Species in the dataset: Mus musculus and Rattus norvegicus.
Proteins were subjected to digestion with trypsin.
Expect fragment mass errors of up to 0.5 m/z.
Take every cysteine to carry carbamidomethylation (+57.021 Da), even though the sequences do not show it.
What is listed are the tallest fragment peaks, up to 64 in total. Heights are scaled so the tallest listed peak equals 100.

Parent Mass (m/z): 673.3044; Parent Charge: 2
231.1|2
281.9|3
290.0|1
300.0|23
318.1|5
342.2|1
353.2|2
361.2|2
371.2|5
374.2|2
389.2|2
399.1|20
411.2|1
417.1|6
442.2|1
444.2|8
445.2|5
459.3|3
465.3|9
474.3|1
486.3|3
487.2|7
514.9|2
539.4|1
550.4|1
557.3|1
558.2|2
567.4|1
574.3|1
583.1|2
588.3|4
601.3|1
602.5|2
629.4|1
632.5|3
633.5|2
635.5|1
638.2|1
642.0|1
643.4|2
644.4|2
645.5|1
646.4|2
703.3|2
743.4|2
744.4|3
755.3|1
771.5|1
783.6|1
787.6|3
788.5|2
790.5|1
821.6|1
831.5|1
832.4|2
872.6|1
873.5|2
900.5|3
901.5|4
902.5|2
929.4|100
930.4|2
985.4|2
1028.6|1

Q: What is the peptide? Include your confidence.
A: {"DDSVPEDNIWR": 0.99}

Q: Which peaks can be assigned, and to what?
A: 231.1 b2, 300.0 b3-H2O, 318.1 b3, 361.2 y2, 399.1 b4-H2O, 417.1 b4, 465.3 y7²⁺, 486.3 a5, 514.9 y8²⁺, 558.2 y9²⁺, 588.3 y4, 832.4 y6, 929.4 y7, 930.4 y7 iso1